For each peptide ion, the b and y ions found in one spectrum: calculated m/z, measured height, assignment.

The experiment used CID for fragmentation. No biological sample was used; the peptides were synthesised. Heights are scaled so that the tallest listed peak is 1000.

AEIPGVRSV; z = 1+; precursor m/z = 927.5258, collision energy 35
1. [314.17] 2 b3
2. [361.22] 8 y3
3. [411.22] 17 b4
4. [460.29] 5 y4
5. [468.25] 3 b5
6. [517.31] 11 y5
7. [567.31] 13 b6
8. [614.36] 100 y6
9. [723.41] 93 b7
10. [727.45] 1000 y7
11. [810.45] 40 b8
12. [856.49] 4 y8

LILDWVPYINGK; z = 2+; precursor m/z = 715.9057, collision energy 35
1. [204.13] 4 y2
2. [227.18] 64 b2
3. [318.18] 57 y3
4. [340.26] 34 b3
5. [346.19] 20 y6^2
6. [431.26] 80 y4
7. [455.29] 91 b4
8. [546.28] 55 y9^2
9. [594.32] 54 y5
10. [602.82] 209 y10^2
11. [641.37] 264 b5
12. [659.36] 142 y11^2
13. [691.38] 1000 y6
14. [740.43] 425 b6
15. [790.45] 426 y7
16. [837.49] 36 b7
17. [976.53] 150 y8
18. [1000.55] 48 b8
19. [1091.55] 196 y9
20. [1113.63] 70 b9
21. [1204.64] 189 y10
22. [1227.68] 20 b10
23. [1284.70] 31 b11

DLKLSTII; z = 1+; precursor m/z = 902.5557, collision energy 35
1. [346.23] 5 y3
2. [357.21] 33 b3
3. [433.27] 10 y4
4. [470.30] 212 b4
5. [546.35] 26 y5
6. [557.33] 161 b5
7. [658.38] 325 b6
8. [674.44] 146 y6
9. [771.46] 1000 b7
10. [787.53] 318 y7

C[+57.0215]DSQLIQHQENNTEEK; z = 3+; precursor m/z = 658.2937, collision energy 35
1. [203.10] 4 y3^2
2. [276.06] 180 b2
3. [276.16] 180 y2
4. [363.10] 56 b3
5. [405.20] 11 y3
6. [432.19] 2 y7^2
7. [491.16] 58 b4
8. [496.22] 12 y8^2
9. [506.25] 26 y4
10. [555.75] 39 b9^2
11. [564.75] 336 y9^2
12. [604.24] 142 b5
13. [620.27] 349 b10^2
14. [620.29] 349 y5
15. [628.78] 194 y10^2
16. [677.30] 23 b11^2
17. [685.32] 523 y11^2
18. [717.32] 77 b6
19. [734.32] 104 b12^2
20. [734.33] 104 y6
21. [741.86] 463 y12^2
22. [784.84] 19 b13^2
23. [805.89] 157 y13^2
24. [845.38] 42 b7
25. [849.36] 1000 b14^2
26. [849.41] 1000 y14^2
27. [863.37] 102 y7
28. [906.92] 128 y15^2
29. [913.88] 31 b15^2
30. [982.44] 22 b8
31. [991.43] 53 y8
32. [1110.50] 5 b9
33. [1128.49] 29 y9
34. [1239.54] 13 b10
35. [1256.55] 7 y10
36. [1353.59] 1 b11
37. [1369.63] 3 y11

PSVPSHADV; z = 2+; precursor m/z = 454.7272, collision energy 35
1. [185.09] 840 b2
2. [221.11] 1 y4^2
3. [233.11] 44 y2
4. [264.62] 2 y5^2
5. [284.16] 179 b3
6. [303.16] 221 b6^2
7. [304.15] 28 y3
8. [313.15] 17 y6^2
9. [338.67] 214 b7^2
10. [362.68] 27 y7^2
11. [381.21] 22 b4
12. [396.19] 780 b8^2
13. [406.20] 5 y8^2
14. [441.21] 48 y4
15. [468.25] 7 b5
16. [528.24] 37 y5
17. [605.30] 79 b6
18. [625.29] 1000 y6
19. [676.34] 63 b7
20. [724.36] 247 y7
21. [791.37] 57 b8
22. [811.39] 130 y8

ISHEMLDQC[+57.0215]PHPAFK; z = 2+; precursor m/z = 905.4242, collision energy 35
1. [294.18] 42 y2
2. [338.18] 36 b3
3. [365.22] 47 y3
4. [413.69] 8 b7^2
5. [462.27] 531 y4
6. [467.22] 157 b4
7. [477.72] 27 b8^2
8. [550.25] 31 y9^2
9. [598.27] 258 b5
10. [599.33] 152 y5
11. [606.26] 18 b10^2
12. [606.80] 18 y10^2
13. [672.32] 4 y11^2
14. [674.79] 31 b11^2
15. [696.38] 350 y6
16. [711.35] 325 b6
17. [723.32] 77 b12^2
18. [736.84] 80 y12^2
19. [758.84] 296 b13^2
20. [805.37] 1000 y13^2
21. [826.38] 646 b7
22. [832.37] 537 b14^2
23. [848.88] 326 y14^2
24. [856.41] 344 y7
25. [954.43] 312 b8
26. [984.47] 559 y8
27. [1099.50] 680 y9
28. [1114.47] 410 b9
29. [1211.52] 10 b10
30. [1212.58] 477 y10
31. [1343.62] 442 y11
32. [1348.58] 748 b11
33. [1445.63] 29 b12
34. [1472.67] 194 y12
35. [1516.67] 64 b13
36. [1609.72] 4 y13
37. [1663.74] 15 b14

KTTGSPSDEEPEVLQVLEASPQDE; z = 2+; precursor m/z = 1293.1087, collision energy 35
1. [391.15] 23 y3
2. [475.25] 51 b5
3. [488.20] 1000 y4
4. [572.30] 6 b6
5. [575.23] 573 y5
6. [646.27] 140 y6
7. [659.34] 18 b7
8. [679.31] 9 b13^2
9. [774.36] 167 b8
10. [775.31] 275 y7
11. [849.42] 17 b16^2
12. [888.39] 394 y8
13. [903.41] 145 b9
14. [905.96] 21 b17^2
15. [970.48] 69 b18^2
16. [987.46] 212 y9
17. [1006.00] 20 b19^2
18. [1032.45] 876 b10
19. [1049.51] 101 b20^2
20. [1115.52] 250 y10
21. [1129.50] 21 b11
22. [1162.07] 30 b22^2
23. [1219.58] 334 b23^2
24. [1228.61] 316 y11
25. [1258.54] 170 b12
26. [1327.67] 20 y12
27. [1357.61] 500 b13
28. [1456.72] 5 y13
29. [1470.70] 543 b14
30. [1553.77] 526 y14
31. [1598.75] 344 b15
32. [1682.81] 66 y15
33. [1697.82] 613 b16
34. [1810.91] 508 b17
35. [1811.85] 548 y16
36. [1926.88] 10 y17
37. [1939.95] 330 b18

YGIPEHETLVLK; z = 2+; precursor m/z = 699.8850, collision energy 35
1. [221.09] 21 b2
2. [260.20] 25 y2
3. [334.18] 20 b3
4. [349.17] 1 b6^2
5. [351.72] 1 y6^2
6. [359.27] 11 y3
7. [420.25] 76 y7^2
8. [431.23] 2 b4
9. [464.21] 1 b8^2
10. [472.35] 8 y4
11. [484.77] 10 y8^2
12. [520.76] 3 b9^2
13. [533.30] 1000 y9^2
14. [560.27] 7 b5
15. [570.29] 11 b10^2
16. [573.40] 26 y5
17. [589.84] 94 y10^2
18. [618.35] 29 y11^2
19. [626.83] 7 b11^2
20. [702.44] 7 y6
21. [826.37] 16 b7
22. [839.50] 91 y7
23. [927.42] 7 b8
24. [968.54] 29 y8
25. [1040.50] 25 b9
26. [1065.59] 520 y9
27. [1139.57] 77 b10
28. [1178.68] 2 y10
29. [1235.70] 2 y11
30. [1252.66] 52 b11

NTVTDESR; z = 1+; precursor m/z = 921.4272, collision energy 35
1. [262.15] 127 y2
2. [315.17] 20 b3
3. [391.19] 1000 y3
4. [416.21] 34 b4
5. [506.22] 150 y4
6. [531.24] 38 b5
7. [607.27] 96 y5
8. [660.28] 56 b6
9. [706.34] 107 y6
10. [747.32] 73 b7
11. [807.38] 254 y7

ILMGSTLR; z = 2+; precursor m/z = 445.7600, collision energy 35
1. [175.12] 5 y1
2. [227.18] 355 b2
3. [288.20] 6 y2
4. [332.68] 75 y6^2
5. [358.22] 48 b3
6. [389.22] 39 y7^2
7. [389.25] 39 y3
8. [415.24] 14 b4
9. [476.28] 35 y4
10. [502.27] 5 b5
11. [533.30] 239 y5
12. [603.32] 3 b6
13. [664.34] 1000 y6
14. [716.40] 5 b7
15. [777.43] 46 y7

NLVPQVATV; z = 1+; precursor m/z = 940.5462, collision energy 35
1. [327.20] 16 b3
2. [389.24] 7 y4
3. [424.26] 3 b4
4. [517.30] 5 y5
5. [552.31] 12 b5
6. [614.35] 1000 y6
7. [651.38] 113 b6
8. [713.42] 55 y7
9. [722.42] 113 b7
10. [823.47] 105 b8
11. [826.50] 6 y8

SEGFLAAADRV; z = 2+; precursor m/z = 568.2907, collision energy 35
1. [217.08] 102 b2
2. [274.10] 142 b3
3. [274.19] 142 y2
4. [358.21] 16 y7^2
5. [389.21] 235 y3
6. [421.17] 159 b4
7. [431.74] 4 y8^2
8. [460.25] 422 y4
9. [460.25] 422 y9^2
10. [509.75] 780 b10^2
11. [524.77] 14 y10^2
12. [531.29] 757 y5
13. [534.26] 315 b5
14. [602.33] 1000 y6
15. [605.29] 238 b6
16. [676.33] 157 b7
17. [715.41] 655 y7
18. [747.37] 95 b8
19. [862.39] 106 b9
20. [862.48] 106 y8
21. [919.50] 373 y9
22. [1018.50] 31 b10

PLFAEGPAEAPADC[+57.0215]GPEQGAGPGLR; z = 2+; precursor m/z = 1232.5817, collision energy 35
1. [358.21] 6 b3
2. [429.25] 20 b4
3. [442.28] 44 y4
4. [499.30] 102 y5
5. [558.29] 90 b5
6. [570.34] 23 y6
7. [615.31] 41 b6
8. [627.36] 113 y7
9. [657.30] 6 y13^2
10. [712.37] 12 b7
11. [741.34] 28 y15^2
12. [755.42] 83 y8
13. [776.86] 6 y16^2
14. [783.40] 62 b8
15. [841.38] 16 y17^2
16. [876.90] 9 y18^2
17. [884.46] 41 y9
18. [912.45] 233 b9
19. [925.43] 24 y19^2
20. [953.94] 108 y20^2
21. [981.51] 80 y10
22. [983.48] 418 b10
23. [1018.46] 27 y21^2
24. [1038.53] 126 y11
25. [1053.98] 100 y22^2
26. [1080.54] 10 b11
27. [1127.51] 100 y23^2
28. [1151.57] 70 b12
29. [1184.06] 15 y24^2
30. [1198.56] 356 y12
31. [1266.60] 145 b13
32. [1313.59] 127 y13
33. [1384.63] 20 y14
34. [1426.63] 38 b14
35. [1481.68] 1000 y15
36. [1483.65] 151 b15
37. [1552.72] 466 y16
38. [1580.70] 2 b16
39. [1681.76] 85 y17
40. [1709.75] 36 b17
41. [1752.80] 18 y18
42. [1837.81] 48 b18
43. [1849.85] 127 y19
44. [1894.83] 11 b19
45. [1906.87] 160 y20
46. [1965.86] 52 b20